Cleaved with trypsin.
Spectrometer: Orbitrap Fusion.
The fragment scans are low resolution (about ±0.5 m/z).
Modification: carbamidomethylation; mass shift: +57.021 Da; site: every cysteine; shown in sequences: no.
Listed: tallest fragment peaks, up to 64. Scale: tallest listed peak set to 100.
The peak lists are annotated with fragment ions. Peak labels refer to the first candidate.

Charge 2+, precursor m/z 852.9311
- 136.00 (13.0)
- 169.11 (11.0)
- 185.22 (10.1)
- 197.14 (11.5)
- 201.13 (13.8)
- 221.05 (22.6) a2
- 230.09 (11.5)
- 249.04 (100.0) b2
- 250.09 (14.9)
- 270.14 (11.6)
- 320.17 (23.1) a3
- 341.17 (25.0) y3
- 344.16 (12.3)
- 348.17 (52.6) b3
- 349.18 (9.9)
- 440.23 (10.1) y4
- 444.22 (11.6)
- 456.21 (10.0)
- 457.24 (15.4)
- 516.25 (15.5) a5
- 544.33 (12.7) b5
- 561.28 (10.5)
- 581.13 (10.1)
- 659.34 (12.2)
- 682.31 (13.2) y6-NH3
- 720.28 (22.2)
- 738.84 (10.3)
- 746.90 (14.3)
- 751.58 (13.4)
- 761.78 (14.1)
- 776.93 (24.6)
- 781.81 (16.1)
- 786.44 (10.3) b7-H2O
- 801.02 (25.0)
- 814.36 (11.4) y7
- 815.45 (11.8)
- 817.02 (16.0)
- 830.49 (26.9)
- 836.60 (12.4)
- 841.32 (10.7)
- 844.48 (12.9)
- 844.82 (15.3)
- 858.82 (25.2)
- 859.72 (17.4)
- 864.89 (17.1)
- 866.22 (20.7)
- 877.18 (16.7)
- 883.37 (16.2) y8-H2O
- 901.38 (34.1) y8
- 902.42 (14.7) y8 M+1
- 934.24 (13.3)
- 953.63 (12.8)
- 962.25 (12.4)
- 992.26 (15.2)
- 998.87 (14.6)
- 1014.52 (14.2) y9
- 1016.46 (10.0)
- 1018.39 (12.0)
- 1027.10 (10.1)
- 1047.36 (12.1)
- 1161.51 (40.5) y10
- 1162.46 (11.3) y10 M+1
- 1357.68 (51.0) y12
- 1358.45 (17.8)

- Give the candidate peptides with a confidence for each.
  [-17.0265]-QHVPVFISDQMVGHK
Estimated confidence: 99%

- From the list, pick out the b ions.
  b2, b3 and b5.

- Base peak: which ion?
  For m/z 249.04, the assignment is b2: the first 2 residues (QH), charge 1+.

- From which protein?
  Small ribosomal subunit protein uS19 (rpsS, Q110B1), residues 56 to 70.